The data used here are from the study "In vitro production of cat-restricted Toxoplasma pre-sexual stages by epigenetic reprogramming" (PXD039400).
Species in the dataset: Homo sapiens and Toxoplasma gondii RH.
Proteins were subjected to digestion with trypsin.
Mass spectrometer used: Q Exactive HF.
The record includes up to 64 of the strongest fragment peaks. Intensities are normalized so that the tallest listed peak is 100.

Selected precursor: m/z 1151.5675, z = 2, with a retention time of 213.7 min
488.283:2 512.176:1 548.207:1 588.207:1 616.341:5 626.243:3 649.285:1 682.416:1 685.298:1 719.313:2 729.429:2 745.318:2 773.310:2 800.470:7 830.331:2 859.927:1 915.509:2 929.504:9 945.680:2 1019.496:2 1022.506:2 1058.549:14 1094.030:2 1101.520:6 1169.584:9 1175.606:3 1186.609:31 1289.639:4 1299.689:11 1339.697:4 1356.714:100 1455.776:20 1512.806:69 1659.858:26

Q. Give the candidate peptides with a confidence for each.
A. IEDGNNFGVGIQEEAIQELAR - 0.99

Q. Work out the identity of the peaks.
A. y4 at 488.283, y5 at 616.341, y6 at 729.429, y7 at 800.470, y8 at 929.504, y9 at 1058.549, y10 at 1186.609, y11 at 1299.689, y12 at 1356.714, y13 at 1455.776, y14 at 1512.806, y15 at 1659.858, y10-NH3 at 1169.584, y12-NH3 at 1339.697, b6-NH3 at 626.243, b7-NH3 at 773.310, b8-NH3 at 830.331

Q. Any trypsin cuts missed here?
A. There are none.

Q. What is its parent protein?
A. Proteasome activator subunit, putative (BN1205_000590, B6KHU2, Toxoplasma gondii), residues 160 to 180.